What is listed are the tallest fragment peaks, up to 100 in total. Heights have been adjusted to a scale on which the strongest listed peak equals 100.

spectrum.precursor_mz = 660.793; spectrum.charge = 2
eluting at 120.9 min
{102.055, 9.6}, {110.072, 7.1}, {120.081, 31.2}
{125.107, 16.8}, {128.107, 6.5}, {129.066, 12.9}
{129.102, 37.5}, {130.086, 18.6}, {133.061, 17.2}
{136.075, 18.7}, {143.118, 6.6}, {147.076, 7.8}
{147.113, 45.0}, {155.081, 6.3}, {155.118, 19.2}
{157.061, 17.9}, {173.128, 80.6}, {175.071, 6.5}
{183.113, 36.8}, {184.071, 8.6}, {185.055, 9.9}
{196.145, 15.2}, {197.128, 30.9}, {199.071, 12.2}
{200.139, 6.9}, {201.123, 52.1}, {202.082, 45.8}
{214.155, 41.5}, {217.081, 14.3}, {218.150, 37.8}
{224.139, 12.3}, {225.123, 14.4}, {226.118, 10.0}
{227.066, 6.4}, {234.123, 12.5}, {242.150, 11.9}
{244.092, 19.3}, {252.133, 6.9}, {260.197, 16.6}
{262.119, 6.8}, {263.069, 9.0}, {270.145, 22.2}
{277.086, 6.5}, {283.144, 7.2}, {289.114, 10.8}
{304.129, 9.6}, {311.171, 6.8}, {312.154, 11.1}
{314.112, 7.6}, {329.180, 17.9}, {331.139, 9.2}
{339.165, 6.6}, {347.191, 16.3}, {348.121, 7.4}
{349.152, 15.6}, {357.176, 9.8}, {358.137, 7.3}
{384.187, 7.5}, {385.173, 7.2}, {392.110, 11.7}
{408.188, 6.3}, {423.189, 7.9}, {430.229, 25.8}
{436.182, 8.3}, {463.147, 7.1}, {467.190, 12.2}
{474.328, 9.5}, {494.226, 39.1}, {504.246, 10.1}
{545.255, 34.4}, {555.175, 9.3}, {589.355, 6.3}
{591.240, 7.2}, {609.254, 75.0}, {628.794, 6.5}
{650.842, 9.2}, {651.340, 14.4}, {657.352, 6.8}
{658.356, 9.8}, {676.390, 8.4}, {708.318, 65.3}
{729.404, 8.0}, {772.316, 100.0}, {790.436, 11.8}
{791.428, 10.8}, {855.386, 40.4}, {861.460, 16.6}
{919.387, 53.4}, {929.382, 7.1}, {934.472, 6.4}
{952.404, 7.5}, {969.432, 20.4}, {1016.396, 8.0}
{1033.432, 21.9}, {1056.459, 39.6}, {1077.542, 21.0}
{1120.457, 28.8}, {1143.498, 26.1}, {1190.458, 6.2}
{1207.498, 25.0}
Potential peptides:
1. LSSNFYDM(ox)EAK | almost certain, 99%
Calculated mass: 1319.5704 Da | Explained intensity: 69% | Backbone bonds with an ion: 10 of 10 | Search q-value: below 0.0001 | Protein: Apolipoprotein Bb, tandem duplicate 1 isoform X1 (apobb.1, A0A8M2B7H0) | Species: Danio rerio | Neutral mass: 1319.571 Da
Peak annotations:
- 772.316: y6
- 173.128: a2
- 609.254: y5
- 708.318: y6-64
- 919.387: y7
- 201.123: b2
- 202.082: SN internal
- 147.113: y1
- 855.386: y7-64
- 1056.459: y9-64
- 494.226: y4
- 218.150: y2
- 129.102: y1-18
- 183.113: b2-18
- 545.255: y5-64
- 120.081: immonium F
- 1120.457: y9
- 1143.498: y10-64
- 430.229: y4-64
- 1207.498: y10
- 270.145: b3-18
- 1033.432: y8
- 969.432: y8-64
- 136.075: immonium Y
- 130.086: y1-17
- 329.180: y3-18
- 157.061: SS-18 internal
- 347.191: y3
- 349.152: SNF internal
- 234.123: NF-28 internal
- 392.110: DM(ox)E internal
- 289.114: SSN internal
- 102.055: immonium E
- 555.175: YDM(ox)E internal
- 331.139: SNF-18 internal
- 263.069: DM(ox) internal
- 184.071: SN-18 internal
- 436.182: SSNF internal
- 1016.396: y8-17
- 147.076: SS-28 internal
- 384.187: b4-18
- 348.121: M(ox)EA internal
- 591.240: y5-18
- 385.173: b4-17
- 463.147: DM(ox)EA internal
- 200.139: y2-18
- 262.119: NF internal
- 175.071: SS internal
- 277.086: M(ox)E internal
- 628.794: parent-64(2+)
- 1190.458: y10-17

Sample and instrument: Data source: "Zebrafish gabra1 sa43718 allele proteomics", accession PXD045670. Sample species: Danio rerio. Recorded for this sample: material: whole brain homogenate. Proteins were cut into peptides with trypsin. MS used: Q Exactive.